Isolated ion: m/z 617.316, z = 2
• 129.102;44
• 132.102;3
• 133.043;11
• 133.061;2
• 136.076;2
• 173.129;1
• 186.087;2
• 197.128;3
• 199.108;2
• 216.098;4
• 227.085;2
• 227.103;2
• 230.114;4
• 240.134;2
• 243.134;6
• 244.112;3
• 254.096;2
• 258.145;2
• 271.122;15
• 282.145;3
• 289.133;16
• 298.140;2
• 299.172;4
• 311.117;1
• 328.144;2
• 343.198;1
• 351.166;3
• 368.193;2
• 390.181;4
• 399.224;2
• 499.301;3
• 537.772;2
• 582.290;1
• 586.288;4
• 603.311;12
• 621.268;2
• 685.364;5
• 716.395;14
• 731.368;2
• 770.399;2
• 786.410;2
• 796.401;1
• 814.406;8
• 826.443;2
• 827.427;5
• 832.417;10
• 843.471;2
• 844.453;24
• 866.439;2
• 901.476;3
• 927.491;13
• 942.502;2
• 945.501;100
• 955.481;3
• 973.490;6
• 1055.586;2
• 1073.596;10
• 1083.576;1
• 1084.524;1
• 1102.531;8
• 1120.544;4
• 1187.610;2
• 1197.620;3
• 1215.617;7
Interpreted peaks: [(132.10, "y1 +L"), (603.31, "y5"), (716.40, "y6 +I"), (945.50, "y8 +TQ"), (1073.60, "y9 +K"), (289.13, "b2 +C(cam)K"), (390.18, "b3 +T"), (844.45, "b7"), (973.49, "b8 +E"), (1102.53, "b9 +E"), (243.13, "y2-H2O"), (586.29, "y5-NH3"), (927.49, "y8-H2O"), (1055.59, "y9-H2O"), (271.12, "b2-H2O"), (770.40, "b6-NH3"), (826.44, "b7-H2O"), (827.43, "b7-NH3"), (955.48, "b8-H2O"), (1084.52, "b9-H2O"), (133.04, "a1"), (230.11, "internal-TQ"), (343.20, "internal-TQI"), (499.30, "internal-TQIR")]
Sequences that fit:
- C(cam)KTQIRGEEL - near certain, 99%
Elemental formula: C50H88N16O18S; Theoretical neutral mass: 1232.6183 Da; Explained intensity: 64%; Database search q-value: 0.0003; Protein's organism: Caenorhabditis elegans; Order taken from the database: R6-G7

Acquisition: Source species: Caenorhabditis elegans. Sample conditions: strain: syp-4::ha(ie29); gfp::cosa-1(meIs8); genotype: HA-tagged SYP-4, GFP-tagged COSA-1; material: meiotic nuclei from germline; time: young adult (48 hours after L1); medium: peptone-enriched nematode growth medium with E. coli OP50; treatment: bait: anti-HA antibody (SYP-4::HA); extract: anti-HA immunoprecipitation, in-gel digestion. Cleavage enzyme: chymotrypsin.